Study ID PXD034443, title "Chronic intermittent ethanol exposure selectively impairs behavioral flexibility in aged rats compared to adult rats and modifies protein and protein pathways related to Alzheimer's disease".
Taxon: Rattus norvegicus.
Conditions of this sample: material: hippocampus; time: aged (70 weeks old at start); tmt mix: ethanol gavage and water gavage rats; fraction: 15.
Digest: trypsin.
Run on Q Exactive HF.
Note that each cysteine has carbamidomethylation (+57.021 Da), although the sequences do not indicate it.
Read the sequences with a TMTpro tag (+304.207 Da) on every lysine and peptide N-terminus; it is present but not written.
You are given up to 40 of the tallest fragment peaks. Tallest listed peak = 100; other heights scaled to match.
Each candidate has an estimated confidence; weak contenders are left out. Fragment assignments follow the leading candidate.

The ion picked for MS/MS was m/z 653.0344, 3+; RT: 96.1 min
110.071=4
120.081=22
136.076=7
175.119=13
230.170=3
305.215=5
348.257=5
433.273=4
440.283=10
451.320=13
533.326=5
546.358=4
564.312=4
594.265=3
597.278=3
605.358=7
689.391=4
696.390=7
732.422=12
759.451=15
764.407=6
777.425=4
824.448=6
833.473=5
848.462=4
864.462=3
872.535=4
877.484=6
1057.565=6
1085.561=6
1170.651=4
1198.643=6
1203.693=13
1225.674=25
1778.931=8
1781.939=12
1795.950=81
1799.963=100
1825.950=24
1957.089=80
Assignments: no assignments
Match: unknown
Precursor neutral mass: 1956.081 Da